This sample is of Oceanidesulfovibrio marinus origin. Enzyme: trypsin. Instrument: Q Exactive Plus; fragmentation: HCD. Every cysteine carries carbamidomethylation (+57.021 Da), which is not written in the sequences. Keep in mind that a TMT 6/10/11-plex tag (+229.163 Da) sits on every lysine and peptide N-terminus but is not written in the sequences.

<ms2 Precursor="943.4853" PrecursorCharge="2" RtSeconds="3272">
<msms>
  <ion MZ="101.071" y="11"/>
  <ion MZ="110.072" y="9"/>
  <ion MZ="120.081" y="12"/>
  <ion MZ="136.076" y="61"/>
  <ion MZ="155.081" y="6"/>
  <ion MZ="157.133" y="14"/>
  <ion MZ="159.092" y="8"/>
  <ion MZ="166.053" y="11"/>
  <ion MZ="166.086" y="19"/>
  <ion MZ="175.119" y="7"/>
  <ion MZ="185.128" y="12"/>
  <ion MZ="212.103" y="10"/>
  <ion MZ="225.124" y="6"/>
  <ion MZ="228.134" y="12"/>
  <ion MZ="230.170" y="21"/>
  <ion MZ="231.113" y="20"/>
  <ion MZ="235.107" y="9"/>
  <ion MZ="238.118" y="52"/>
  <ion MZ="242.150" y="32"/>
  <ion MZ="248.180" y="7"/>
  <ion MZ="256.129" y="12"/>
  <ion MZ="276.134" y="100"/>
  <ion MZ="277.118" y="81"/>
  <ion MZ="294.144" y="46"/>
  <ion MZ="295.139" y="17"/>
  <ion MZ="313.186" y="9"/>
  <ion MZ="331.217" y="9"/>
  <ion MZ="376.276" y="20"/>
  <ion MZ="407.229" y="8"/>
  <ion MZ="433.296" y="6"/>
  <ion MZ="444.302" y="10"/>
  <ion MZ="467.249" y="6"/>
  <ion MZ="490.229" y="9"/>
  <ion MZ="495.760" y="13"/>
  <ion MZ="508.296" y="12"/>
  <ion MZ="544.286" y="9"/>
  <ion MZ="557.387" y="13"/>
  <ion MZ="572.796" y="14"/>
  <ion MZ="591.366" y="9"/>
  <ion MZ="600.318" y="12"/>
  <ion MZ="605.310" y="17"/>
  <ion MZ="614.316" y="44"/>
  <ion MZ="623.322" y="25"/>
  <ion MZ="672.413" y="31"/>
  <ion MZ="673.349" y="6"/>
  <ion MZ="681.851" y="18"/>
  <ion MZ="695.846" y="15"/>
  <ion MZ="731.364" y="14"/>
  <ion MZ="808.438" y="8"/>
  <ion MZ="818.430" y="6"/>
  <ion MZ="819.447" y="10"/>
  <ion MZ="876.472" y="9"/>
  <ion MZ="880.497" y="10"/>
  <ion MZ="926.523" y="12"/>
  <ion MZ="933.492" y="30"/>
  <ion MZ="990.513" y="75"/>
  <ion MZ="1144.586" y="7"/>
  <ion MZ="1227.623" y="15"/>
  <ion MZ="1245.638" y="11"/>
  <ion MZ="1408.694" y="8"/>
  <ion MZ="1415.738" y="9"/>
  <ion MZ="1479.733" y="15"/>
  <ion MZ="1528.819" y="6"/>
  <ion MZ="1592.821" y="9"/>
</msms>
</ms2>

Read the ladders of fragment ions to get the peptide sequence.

For the precursor at m/z 943.4853 in charge state 2+, the neutral mass is 1884.956 Da.

Reading the y ions from the C-terminus, with water plus a proton (19.018) as the start:
y1 166.086: +147.068 = F
y2 294.144: +128.058 = Q
y3 407.229: +113.085 = L/I
From the end of the y ladder to the whole peptide (MH+): 1478.73 = an open gap

b ions in order from the N-terminus, measured from a proton (1.007):
b1 331.217: +330.210 = T with the terminal +229.16
b2 444.302: +113.085 = L/I
b3 557.387: +113.085 = L/I
b4 672.413: +115.026 = D
b5 819.447: +147.034 = M(+15.99)
b6 876.472: +57.025 = G
b7 933.492: +57.020 = G
b8 990.513: +57.021 = G
b10 1144.586: +154.073 = a gap that could be G + P
b11 1245.638: +101.052 = T
b12 1408.694: +163.056 = Y
b13 1479.733: +71.039 = A
b14 1592.821: +113.088 = L/I
Final b -> MH+ less water: 275.13 = a gap that could be F + Q

Reading, N- to C-terminus: TLLDM(ox)GGG<154.073>TYALQF (unresolved stretches are given as masses). L is written for L/I.

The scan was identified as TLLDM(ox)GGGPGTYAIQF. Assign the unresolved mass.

PG weighs 154.074, for the gap of 154.073.
Its calculated mass is 1884.949 Da, and the precursor gives 1884.956.

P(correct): 0.99
Marked peaks:
mz,ion
101.071,Q immonium
120.081,F immonium
136.076,Y immonium
155.081,int. GP
157.133,int. AI-CO
166.086,y1
185.128,int. AI
212.103,int. GGP
230.170,cleaved tag
235.107,int. YA
238.118,int. PGT-H2O
242.150,int. IQ
256.129,int. PGT
276.134,y2-H2O
277.118,y2-NH3
294.144,y2
313.186,int. AIQ
331.217,b1
407.229,y3
444.302,b2
490.229,int. PGTYA
557.387,b3
672.413,b4
819.447,b5
876.472,b6
933.492,b7
990.513,b8
1144.586,b10
1227.623,b11-H2O
1245.638,b11
1408.694,b12
1415.738,b13-CH4SO
1479.733,b13
1528.819,b14-CH4SO
1592.821,b14